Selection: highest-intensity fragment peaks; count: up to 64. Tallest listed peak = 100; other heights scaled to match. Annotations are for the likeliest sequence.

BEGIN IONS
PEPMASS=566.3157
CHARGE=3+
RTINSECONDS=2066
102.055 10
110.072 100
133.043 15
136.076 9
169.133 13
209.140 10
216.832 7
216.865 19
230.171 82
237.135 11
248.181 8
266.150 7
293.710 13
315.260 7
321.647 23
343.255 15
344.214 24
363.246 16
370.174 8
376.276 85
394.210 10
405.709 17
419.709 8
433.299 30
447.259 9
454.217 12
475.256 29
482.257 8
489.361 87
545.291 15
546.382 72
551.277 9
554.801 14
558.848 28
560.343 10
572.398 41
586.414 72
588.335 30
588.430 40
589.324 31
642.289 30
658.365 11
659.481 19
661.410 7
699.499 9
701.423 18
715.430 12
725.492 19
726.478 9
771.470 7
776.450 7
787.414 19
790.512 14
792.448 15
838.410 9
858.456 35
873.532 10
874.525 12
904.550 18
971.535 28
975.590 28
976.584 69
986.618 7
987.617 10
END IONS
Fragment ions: 376.276 is y1 +K[+229.1629], 489.361 is y2 +L, 586.414 is y3 +P, 293.710 is y3++, 699.499 is y4 +L, 482.257 is b2 +[+229.1629]-HD, 642.289 is b3 +C[+57.0215], 321.647 is b3++, 370.174 is b4++ +P, 838.410 is b5 +V, 419.709 is b5++, 110.072 is H immonium, 133.043 is C(cam) immonium, 230.171 is whole tag
Candidate: [+229.1629]-HDC[+57.0215]PVC[+57.0215]LPLK[+229.1629] [99%]
Formula: C69[13C]8H127N17[15N]2O19S2 | Calculated monoisotopic mass: 1695.9206 Da | Mass error: +2.7 ppm | Explained intensity: 37% | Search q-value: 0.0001
Another precursor seems to contribute: [+229.1629]-GSGNLEAIHVIK[+229.1629] (3+, m/z 566.01): 545.291 is b4, 588.430 is y3, 725.492 is y4, 787.414 is b6, 858.456 is b7, 971.535 is b8

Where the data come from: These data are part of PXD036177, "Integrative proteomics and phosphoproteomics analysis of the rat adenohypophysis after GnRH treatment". The material is from Rattus norvegicus. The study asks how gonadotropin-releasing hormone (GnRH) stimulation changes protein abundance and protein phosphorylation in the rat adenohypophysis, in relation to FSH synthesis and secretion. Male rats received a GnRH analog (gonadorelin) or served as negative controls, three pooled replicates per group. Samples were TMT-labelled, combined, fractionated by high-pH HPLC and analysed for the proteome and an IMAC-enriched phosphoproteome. The sample: material: adenohypophysis; multiplexed conditions: negative control and GnRH (gonadorelin) treated. Proteins were subjected to digestion with trypsin. Acquired on Q Exactive HF with HCD.